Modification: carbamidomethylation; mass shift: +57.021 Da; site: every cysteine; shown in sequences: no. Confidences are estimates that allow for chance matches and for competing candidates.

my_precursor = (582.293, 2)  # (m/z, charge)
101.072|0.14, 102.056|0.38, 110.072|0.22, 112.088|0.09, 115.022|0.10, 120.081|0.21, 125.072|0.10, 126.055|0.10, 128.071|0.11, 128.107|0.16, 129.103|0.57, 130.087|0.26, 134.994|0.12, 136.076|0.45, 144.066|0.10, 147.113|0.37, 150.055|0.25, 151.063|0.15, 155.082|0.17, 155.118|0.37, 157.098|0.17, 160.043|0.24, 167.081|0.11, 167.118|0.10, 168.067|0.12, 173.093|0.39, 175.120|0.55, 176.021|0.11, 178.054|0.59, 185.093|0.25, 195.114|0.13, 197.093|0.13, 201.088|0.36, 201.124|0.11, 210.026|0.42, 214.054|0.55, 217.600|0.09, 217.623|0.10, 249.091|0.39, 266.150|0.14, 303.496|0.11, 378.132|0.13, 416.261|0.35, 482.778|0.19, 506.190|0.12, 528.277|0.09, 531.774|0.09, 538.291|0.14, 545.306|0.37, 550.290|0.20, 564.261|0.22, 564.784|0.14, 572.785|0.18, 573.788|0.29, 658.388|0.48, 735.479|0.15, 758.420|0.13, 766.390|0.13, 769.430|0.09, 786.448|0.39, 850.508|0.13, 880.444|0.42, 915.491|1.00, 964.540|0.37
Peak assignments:
- y(1), 175.120
- y(4), 416.261
- y(5), 545.306
- y(6), 658.388
- y(7), 786.448
- y(8), 915.491
- y(9)++, 531.774
- b(2), 249.091
- b(3), 378.132
- b(4), 506.190
- y(5)-NH3, 528.277
- y(7)-NH3, 769.430
- b(2)-CH4SO, 185.093
- prec-CH4SO++, 550.290
- imm. Q, 101.072
- imm. E, 102.056
- imm. R-NH3, 112.088
ID: TM[Oxidation]EQLEGALR
Assignment confidence: 99%
Chemical formula: C47H82N14O18S
Calculated mass: 1162.5652 Da
Protein match: Aldo/keto reductase (KB449_11430, A0ABT6THZ2)
Protein positions: 286-295
Observed mass: 1162.571 Da
Order not fixed by the main ion series: G7-L9

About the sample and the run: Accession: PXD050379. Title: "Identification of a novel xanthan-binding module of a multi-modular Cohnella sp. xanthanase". Sample organism: Cohnella sp. Conditions of this sample: strain: 56 VKM B-36720; genome: JAZDQE000000000; material: culture supernatant (secretome); extract: in-gel tryptic digest. The protein sample was treated with trypsin for digestion. Measured on Q Exactive HF (HCD).